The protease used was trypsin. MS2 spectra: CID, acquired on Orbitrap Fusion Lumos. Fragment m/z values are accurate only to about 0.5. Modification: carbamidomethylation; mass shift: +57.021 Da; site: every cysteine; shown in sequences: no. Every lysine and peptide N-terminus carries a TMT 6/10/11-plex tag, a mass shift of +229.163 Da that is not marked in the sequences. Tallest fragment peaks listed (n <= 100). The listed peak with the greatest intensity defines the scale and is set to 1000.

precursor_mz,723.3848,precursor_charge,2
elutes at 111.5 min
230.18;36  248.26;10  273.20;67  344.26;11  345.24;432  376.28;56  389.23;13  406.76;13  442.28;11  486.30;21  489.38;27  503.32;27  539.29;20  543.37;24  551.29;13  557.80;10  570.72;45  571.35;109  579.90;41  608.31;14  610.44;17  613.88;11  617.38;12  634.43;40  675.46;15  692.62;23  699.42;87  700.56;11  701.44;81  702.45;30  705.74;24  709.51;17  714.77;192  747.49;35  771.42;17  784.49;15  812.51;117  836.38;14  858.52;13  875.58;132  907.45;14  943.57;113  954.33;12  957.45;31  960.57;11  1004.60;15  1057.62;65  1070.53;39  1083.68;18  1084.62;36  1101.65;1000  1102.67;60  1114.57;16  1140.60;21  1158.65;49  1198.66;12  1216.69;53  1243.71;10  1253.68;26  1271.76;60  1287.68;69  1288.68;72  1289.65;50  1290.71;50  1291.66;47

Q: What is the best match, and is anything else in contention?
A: {"DPEQLMNTLR": 0.99}

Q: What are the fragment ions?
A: b1 = 345.24, y4-NH3 = 486.30, y4 = 503.32, a3 = 543.37, b3 = 571.35, y5 = 634.43, b4 = 699.42, b4 isotope = 700.56, precursor-H2O 2+ = 714.77, y6 = 747.49, b5 = 812.51, y7 = 875.58, b6 = 943.57, b7 = 1057.62, y9-NH3 = 1084.62, y9 = 1101.65, y9 isotope = 1102.67, b8-H2O = 1140.60, b8 = 1158.65, b9-H2O = 1253.68, b9 = 1271.76

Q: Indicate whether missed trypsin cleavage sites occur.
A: There are none.

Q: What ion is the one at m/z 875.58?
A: What appears at m/z 875.58 is y7, namely the last 7 residues (QLMNTLR), charge 1+.

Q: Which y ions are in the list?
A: y4, y5, y6, y7 and y9.